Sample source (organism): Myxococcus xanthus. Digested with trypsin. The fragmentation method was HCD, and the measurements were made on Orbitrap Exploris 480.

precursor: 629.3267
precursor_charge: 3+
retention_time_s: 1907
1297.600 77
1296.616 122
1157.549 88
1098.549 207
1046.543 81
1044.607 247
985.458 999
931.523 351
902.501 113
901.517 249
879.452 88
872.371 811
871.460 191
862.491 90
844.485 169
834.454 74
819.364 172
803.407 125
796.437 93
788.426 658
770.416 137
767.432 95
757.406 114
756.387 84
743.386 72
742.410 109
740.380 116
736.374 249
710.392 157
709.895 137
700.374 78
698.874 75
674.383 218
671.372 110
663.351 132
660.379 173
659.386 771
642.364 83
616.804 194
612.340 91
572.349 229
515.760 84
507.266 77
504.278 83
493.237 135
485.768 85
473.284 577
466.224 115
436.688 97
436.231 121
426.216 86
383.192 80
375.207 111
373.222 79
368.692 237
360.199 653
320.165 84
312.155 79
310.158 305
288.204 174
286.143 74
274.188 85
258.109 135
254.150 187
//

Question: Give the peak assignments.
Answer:
y3 360.199
y4 473.284
y5 572.349
y6 659.386
y7 788.426
y8 901.517
b3 286.143
b8 872.371
b8(2+) 436.688
b9 985.458
b9(2+) 493.237
b10 1098.549
y6-17 642.364
y7-18 770.416
b12-18 1296.616
b12-17 1297.600

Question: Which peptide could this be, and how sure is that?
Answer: DAVREDGELLESVLGQR
Match probability: 99%
Another precursor seems to contribute: TLLSGLGITDLR/2 at m/z 629.87, with y2 288.204, y4 504.278, y6 674.383, y8 844.485, y9 931.523, y10 1044.607